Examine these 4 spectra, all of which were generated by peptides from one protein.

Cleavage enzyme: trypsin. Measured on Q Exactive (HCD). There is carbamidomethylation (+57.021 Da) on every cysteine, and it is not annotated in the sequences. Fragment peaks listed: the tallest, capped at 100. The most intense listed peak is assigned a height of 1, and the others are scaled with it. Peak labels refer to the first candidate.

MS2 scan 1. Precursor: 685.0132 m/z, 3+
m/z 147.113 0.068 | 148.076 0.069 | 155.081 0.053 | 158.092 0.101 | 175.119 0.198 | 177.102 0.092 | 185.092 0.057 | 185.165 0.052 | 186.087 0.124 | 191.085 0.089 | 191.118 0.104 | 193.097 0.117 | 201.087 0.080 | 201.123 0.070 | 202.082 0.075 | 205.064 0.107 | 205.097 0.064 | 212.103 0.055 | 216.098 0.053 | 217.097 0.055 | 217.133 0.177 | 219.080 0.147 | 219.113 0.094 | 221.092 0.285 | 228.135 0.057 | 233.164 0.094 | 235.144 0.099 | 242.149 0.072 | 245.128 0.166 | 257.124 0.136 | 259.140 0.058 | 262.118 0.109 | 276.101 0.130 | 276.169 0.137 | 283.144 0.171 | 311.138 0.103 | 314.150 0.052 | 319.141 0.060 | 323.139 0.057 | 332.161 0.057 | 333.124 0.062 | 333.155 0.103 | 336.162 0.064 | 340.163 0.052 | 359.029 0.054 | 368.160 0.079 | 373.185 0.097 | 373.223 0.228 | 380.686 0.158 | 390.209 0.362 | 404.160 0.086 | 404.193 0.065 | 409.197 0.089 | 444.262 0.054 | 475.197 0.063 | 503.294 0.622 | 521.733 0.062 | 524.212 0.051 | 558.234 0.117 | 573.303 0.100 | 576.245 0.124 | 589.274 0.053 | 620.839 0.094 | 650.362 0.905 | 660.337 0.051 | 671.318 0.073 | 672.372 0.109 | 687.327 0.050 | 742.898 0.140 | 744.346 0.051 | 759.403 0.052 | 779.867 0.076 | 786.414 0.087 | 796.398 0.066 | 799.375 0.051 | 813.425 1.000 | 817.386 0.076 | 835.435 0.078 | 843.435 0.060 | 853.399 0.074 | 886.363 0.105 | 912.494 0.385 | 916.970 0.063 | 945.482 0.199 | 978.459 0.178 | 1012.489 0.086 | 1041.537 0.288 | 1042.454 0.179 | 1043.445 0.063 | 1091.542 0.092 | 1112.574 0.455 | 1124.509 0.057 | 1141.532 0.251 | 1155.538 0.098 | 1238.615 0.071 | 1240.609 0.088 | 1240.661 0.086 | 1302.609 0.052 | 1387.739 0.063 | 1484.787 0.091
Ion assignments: 175.119 y(1) | 276.169 y(2) | 390.209 y(3) | 503.294 y(4) | 650.362 y(5) | 813.425 y(6) | 912.494 y(7) | 1041.537 y(8) | 1112.574 y(9) | 1240.661 y(10) | 620.839 y(10)++ | 1387.739 y(11) | 1484.787 y(12) | 742.898 y(12)++ | 786.414 y(13)++ | 843.435 y(14)++ | 916.970 y(15)++ | 945.482 y(16)++ | 221.092 b(2) | 368.160 b(3) | 1012.489 b(9) | 1141.532 b(10) | 1240.609 b(11) | 158.092 y(1)-NH3 | 259.140 y(2)-NH3 | 373.185 y(3)-NH3 | 796.398 y(6)-NH3 | 1124.509 b(10)-NH3 | 193.097 a(2) | 340.163 a(3) | 177.102 GF-CO internal | 185.092 SP internal | 201.087 AE internal | 202.082 NS internal | 205.097 GF internal | 216.098 NT internal | 217.133 PF-CO internal | 228.135 IN internal | 245.128 PF internal | 262.118 FN internal | 283.144 YF-CO internal | 311.138 YF internal | 314.150 SPF-H2O internal | 319.141 GFN internal | 332.161 SPF internal | 373.223 PFK internal | 444.262 PFKA internal | 573.303 PFKAE internal | 672.372 PFKAEV internal
Proposed peptide: YGFNSPFKAEVYFINTR
How sure: very high, 99%
Other possibilities: none in contention

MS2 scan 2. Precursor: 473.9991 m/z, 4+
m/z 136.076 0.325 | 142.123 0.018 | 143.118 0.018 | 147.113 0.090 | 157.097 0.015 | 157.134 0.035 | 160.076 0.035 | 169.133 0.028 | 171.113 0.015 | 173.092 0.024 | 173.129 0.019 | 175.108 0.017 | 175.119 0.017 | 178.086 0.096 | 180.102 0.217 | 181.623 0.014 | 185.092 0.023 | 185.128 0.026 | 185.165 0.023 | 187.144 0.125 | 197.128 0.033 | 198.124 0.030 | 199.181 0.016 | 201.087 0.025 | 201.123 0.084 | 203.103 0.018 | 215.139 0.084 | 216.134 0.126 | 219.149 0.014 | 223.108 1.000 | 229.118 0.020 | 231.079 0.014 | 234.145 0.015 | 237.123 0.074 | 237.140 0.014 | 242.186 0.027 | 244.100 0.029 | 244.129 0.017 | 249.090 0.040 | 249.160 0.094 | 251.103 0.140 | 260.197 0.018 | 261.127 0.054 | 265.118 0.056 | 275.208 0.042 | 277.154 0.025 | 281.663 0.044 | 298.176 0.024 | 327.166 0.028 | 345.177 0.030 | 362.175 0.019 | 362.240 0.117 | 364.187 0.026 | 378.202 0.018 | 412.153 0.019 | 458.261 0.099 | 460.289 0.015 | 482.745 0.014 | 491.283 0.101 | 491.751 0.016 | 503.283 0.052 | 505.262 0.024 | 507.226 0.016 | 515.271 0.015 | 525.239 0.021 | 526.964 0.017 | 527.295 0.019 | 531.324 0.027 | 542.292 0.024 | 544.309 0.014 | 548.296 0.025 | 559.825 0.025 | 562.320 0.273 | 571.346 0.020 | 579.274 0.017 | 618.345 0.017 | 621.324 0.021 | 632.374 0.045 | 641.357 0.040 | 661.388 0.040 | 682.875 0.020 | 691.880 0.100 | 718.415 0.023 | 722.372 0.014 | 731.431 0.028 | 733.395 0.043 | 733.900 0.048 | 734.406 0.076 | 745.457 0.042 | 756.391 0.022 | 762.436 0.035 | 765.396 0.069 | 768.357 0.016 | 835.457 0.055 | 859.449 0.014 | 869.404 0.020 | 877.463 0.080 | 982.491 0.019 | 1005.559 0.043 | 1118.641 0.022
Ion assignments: 147.113 y(1) | 275.208 y(2) | 362.240 y(3) | 181.623 y(3)++ | 491.283 y(4) | 562.320 y(5) | 281.663 y(5)++ | 661.388 y(6) | 762.436 y(7) | 877.463 y(8) | 1005.559 y(9) | 503.283 y(9)++ | 1118.641 y(10) | 559.825 y(10)++ | 641.357 y(11)++ | 691.880 y(12)++ | 765.396 y(13)++ | 548.296 y(14)+++ | 251.103 b(2) | 364.187 b(3) | 237.140 y(4)-H2O++ | 544.309 y(5)-H2O | 859.449 y(8)-H2O | 682.875 y(12)-H2O++ | 733.395 y(13)-CH4SO++ | 756.391 y(13)-H2O++ | 223.108 a(2) | 143.118 VA-CO internal | 171.113 VA internal | 173.092 AE-CO internal | 173.129 TV-CO internal | 198.124 SK-H2O internal | 201.087 AE internal | 201.123 TV internal | 216.134 SK internal | 231.079 M[Oxidation]T-H2O internal | 237.123 TY-CO internal | 242.186 LK internal | 244.129 KD internal | 249.090 M[Oxidation]T internal | 249.160 YI-CO internal | 261.127 IM[Oxidation] internal | 265.118 TY internal | 277.154 YI internal | 327.166 KDT-H2O internal | 345.177 KDT internal | 362.175 IM[Oxidation]T internal | 378.202 TYL internal | 412.153 M[Oxidation]TY internal | 458.261 LKDT internal | 525.239 YIM[Oxidation]T internal | 136.076 immonium Y | 733.900 y(13)-CH4SO++ isotope | 734.406 y(13)-CH4SO++ 2nd isotope
Proposed peptide: SYIM[Oxidation]TYLKDTVAESKK
How sure: very high, 99%
Other possibilities: none in contention

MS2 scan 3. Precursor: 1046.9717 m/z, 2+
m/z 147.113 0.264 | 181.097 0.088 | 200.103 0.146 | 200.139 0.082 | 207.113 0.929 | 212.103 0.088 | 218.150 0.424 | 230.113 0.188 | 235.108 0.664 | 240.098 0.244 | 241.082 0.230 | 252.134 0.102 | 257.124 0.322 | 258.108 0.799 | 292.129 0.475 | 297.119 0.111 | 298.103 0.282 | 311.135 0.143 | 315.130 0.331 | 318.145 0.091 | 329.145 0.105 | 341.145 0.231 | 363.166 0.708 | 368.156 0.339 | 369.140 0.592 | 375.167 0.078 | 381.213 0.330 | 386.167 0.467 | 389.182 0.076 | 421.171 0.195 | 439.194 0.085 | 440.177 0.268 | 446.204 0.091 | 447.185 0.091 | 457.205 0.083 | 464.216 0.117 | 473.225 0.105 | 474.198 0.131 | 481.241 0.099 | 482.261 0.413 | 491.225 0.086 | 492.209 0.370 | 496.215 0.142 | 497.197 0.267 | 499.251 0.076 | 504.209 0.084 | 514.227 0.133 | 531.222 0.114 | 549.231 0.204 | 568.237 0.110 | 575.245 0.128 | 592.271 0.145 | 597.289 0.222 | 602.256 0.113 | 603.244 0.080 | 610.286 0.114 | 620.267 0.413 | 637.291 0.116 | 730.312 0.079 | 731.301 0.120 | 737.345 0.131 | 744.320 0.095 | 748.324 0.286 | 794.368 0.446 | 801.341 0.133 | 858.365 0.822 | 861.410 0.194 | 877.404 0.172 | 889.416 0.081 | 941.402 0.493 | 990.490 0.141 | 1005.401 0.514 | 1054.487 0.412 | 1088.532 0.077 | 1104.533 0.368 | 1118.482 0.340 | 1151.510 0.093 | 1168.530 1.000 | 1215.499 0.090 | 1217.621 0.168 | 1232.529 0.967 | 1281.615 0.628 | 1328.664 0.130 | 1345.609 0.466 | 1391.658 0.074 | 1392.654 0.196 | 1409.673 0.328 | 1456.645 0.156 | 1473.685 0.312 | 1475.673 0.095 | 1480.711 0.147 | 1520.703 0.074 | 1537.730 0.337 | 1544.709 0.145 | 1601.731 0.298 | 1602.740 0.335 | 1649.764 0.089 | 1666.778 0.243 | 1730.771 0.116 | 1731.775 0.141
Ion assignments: 147.113 y(1) | 218.150 y(2) | 381.213 y(3) | 482.261 y(4) | 597.289 y(5) | 744.320 y(6) | 801.341 y(7) | 858.365 y(8) | 1005.401 y(9) | 1118.482 y(10) | 1232.529 y(11) | 1345.609 y(12) | 737.345 y(13)++ | 1544.709 y(14) | 1601.731 y(15) | 1730.771 y(16) | 235.108 b(2) | 363.166 b(3) | 492.209 b(4) | 549.231 b(5) | 620.267 b(6) | 748.324 b(7) | 861.410 b(8) | 1088.532 b(10) | 200.139 y(2)-H2O | 794.368 y(8)-CH4SO | 941.402 y(9)-CH4SO | 1054.487 y(10)-CH4SO | 1168.530 y(11)-CH4SO | 1215.499 y(11)-NH3 | 1281.615 y(12)-CH4SO | 1409.673 y(13)-CH4SO | 1456.645 y(13)-NH3 | 1480.711 y(14)-CH4SO | 1537.730 y(15)-CH4SO | 1666.778 y(16)-CH4SO | 474.198 b(4)-H2O | 531.222 b(5)-H2O | 602.256 b(6)-H2O | 603.244 b(6)-NH3 | 730.312 b(7)-H2O | 731.301 b(7)-NH3 | 207.113 a(2) | 464.216 a(4) | 592.271 a(6) | 200.103 AQ internal | 230.113 QE-CO internal | 240.098 QE-H2O internal | 257.124 GAQ internal | 258.108 QE internal | 292.129 YQ internal | 297.119 QEG-H2O internal | 315.130 QEG internal | 375.167 NLM[Oxidation] internal | 386.167 QEGA internal | 421.171 YQE internal | 1602.740 y(15) isotope | 1731.775 y(16) isotope
Proposed peptide: AYQEGAQINLM[Oxidation]GGM[Oxidation]DTYAK
How sure: very high, 99%
Other possibilities: none in contention

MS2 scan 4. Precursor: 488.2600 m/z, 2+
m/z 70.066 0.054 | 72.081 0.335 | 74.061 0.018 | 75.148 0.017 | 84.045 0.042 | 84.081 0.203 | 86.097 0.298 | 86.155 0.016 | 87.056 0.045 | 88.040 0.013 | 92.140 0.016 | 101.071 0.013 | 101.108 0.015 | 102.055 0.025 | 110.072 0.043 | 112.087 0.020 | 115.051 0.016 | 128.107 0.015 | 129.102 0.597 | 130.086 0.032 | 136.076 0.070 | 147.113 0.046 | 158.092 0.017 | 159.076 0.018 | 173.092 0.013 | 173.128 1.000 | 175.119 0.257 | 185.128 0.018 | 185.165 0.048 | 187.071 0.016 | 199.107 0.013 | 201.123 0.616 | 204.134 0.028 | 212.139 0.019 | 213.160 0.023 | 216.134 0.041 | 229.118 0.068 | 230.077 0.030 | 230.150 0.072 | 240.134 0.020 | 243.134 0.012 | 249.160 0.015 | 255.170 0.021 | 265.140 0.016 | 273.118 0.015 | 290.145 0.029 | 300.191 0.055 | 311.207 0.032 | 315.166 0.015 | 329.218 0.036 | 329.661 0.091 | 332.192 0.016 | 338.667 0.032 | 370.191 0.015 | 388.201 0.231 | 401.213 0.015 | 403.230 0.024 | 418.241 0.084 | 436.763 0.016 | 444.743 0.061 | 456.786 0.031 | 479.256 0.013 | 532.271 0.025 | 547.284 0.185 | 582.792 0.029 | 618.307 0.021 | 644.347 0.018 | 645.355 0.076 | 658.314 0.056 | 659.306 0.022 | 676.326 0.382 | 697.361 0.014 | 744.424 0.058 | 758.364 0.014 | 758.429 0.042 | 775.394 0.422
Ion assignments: 175.119 y(1) | 290.145 y(2) | 418.241 y(3) | 547.284 y(4) | 676.326 y(5) | 338.667 y(5)++ | 775.394 y(6) | 388.201 y(6)++ | 444.743 y(7)++ | 201.123 b(2) | 300.191 b(3) | 158.092 y(1)-NH3 | 273.118 y(2)-NH3 | 401.213 y(3)-NH3 | 265.140 y(4)-H2O++ | 658.314 y(5)-H2O | 659.306 y(5)-NH3 | 329.661 y(5)-H2O++ | 758.364 y(6)-NH3 | 173.128 a(2) | 479.256 precursor-H2O++ | 185.165 LV-CO internal | 213.160 LV internal | 229.118 VE internal | 72.081 immonium V | 84.045 immonium E-H2O | 84.081 immonium K-NH3 | 86.097 immonium L/I | 88.040 immonium D | 101.108 immonium K | 102.055 immonium E | 112.087 immonium R-NH3
Proposed peptide: SLVEEKDR
How sure: very high, 99%
Other possibilities: none in contention

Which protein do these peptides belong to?
Membrane protease subunit, stomatin/prohibitin family, contains C-terminal Zn-ribbon domain (Cthe_1756, A3DG98, Acetivibrio thermocellus).

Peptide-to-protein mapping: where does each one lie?
YGFNSPFKAEVYFINTR (85-101), SYIMTYLKDTVAESKK (164-179), AYQEGAQINLMGGMDTYAK (227-245), SLVEEKDR (333-340).

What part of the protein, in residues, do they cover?
A total of 60 of 388 residues (15%).